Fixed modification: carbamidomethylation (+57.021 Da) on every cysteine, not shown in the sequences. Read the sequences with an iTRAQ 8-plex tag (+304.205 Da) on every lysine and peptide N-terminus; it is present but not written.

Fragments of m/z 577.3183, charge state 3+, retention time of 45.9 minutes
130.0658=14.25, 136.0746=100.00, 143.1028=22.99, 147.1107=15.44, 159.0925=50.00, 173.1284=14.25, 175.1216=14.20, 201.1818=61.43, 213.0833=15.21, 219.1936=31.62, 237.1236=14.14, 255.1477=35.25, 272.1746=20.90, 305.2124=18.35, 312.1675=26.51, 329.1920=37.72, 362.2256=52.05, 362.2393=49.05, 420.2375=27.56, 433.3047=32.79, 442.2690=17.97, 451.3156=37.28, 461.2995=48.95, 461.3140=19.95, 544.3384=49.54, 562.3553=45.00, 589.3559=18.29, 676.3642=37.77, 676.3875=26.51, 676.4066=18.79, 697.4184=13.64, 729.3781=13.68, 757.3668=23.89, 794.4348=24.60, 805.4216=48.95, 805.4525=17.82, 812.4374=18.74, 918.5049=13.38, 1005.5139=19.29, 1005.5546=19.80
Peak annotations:
- imm(Y), 136.0746
- y1, 175.1216
- y2-17, 255.1477
- y2, 272.1746
- y3-17, 312.1675
- y3, 329.1920
- b1, 362.2393
- a2, 433.3047
- y4, 442.2690
- b2, 461.2995
- b3-18, 544.3384
- b3, 562.3553
- y5, 589.3559
- y12-17^2+, 676.3642
- y6, 676.3875
- b5-18, 794.4348
- y7, 805.4216
- b5, 812.4374
- y8, 918.5049
- y9, 1005.5546
Best match: GVTYSLESFLGPR
Estimated confidence: 0.99
Could also be: n/a
Modified residues: only the fixed ones | Precursor mass error: -1.3 ppm | Matched intensity: 58% | Bonds covered: 12 of 12 | Species: Felis catus | Observed mass: 1728.933 Da | Order not fixed by the main ion series: none

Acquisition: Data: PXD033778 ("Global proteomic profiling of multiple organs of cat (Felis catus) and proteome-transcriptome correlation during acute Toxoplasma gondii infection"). The sample was taken from Felis catus. The sample: time: 7 days post-infection. Digested with trypsin. Spectrometer: TripleTOF 5600.